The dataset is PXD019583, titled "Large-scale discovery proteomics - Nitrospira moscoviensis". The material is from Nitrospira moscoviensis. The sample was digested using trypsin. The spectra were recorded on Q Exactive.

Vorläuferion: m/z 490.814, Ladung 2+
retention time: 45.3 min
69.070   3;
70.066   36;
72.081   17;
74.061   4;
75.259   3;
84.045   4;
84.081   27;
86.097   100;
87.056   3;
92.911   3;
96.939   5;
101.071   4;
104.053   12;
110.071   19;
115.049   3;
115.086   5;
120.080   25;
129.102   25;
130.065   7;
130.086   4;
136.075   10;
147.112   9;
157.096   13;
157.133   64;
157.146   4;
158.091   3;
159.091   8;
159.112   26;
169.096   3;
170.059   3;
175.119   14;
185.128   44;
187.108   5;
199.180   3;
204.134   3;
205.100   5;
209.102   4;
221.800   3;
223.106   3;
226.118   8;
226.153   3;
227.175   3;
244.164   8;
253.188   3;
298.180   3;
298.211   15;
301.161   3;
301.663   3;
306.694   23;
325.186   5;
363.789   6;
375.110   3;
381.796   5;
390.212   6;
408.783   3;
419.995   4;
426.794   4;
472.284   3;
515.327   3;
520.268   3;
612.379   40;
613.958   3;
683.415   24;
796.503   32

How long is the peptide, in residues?
9 residues in total.

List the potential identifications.
  AIIAPQVLR 0.99

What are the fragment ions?
86.097 imm. L/I; 157.133 a2; 185.128 b2; 612.379 y5; 70.066 imm. P; 796.503 y7; 683.415 y6; 306.694 y5++; 72.081 imm. V; 298.211 b3; 175.119 y1; 226.118 internal-PQ; 325.186 internal-PQV; 101.071 imm. Q; 84.045 imm. Q-NH3; 298.180 y5-NH3++; 199.180 internal-II-CO; 158.091 y1-NH3; 169.096 internal-AP; 227.175 internal-II; 515.327 y4

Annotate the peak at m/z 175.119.
That peak, m/z 175.119, is y1: the last residue (R), charge 1+.

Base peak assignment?
The ion imm. L/I gives the peak at m/z 86.097; it corresponds to the immonium ion of leucine or isoleucine.

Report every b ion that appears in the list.
b2 and b3.